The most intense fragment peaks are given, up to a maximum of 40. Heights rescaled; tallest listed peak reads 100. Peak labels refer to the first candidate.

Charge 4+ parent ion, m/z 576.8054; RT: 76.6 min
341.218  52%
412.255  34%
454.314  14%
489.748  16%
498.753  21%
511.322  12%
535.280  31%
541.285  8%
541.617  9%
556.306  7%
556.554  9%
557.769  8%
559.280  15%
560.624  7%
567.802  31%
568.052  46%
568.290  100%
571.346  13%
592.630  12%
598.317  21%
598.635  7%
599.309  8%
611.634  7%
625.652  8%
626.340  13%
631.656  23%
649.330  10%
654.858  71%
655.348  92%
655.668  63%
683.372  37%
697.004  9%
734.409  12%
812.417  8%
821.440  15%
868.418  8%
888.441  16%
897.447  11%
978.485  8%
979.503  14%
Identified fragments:
341.22,y3
412.26,y4
511.32,y5
683.37,y7
812.42,y8
498.75,y10++
454.31,b4
598.32,b10++
654.86,b11++
541.29,b14+++
897.45,b16++
598.64,b16+++
631.66,b17+++
978.49,y10-H2O
489.75,y10-H2O++
868.42,y16-H2O++
888.44,b16-H2O++
541.62,b14+++ isotope
Match: RIIAPPERDM[Oxidation]LPSEGDVAPPK (fairly confident, 90%)
PTMs: oxidation on M10; Formula: C100H166N28O32S; Error: -0.8 ppm; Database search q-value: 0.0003; Species: Mus musculus

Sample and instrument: The specimen is from Mus musculus. Synaptosomes/microsomes isolated by sucrose-gradient centrifugation, cross-linked with 1 mM DSSO, reduced, alkylated, Lys-C/trypsin digested, SCX fractionated; C18 reversed-phase LC on Orbitrap with CID-MS2-MS3-ETD-MS2 acquisition. Recorded for this sample: run type: fraction series; strain: C57BL/6; material: hippocampus; extract: synaptosome fraction; treatment: DSSO cross-linking; fraction: SCX fraction 18. Cleaved with trypsin. The spectra come from LTQ Orbitrap Elite, and fragmentation was by CID.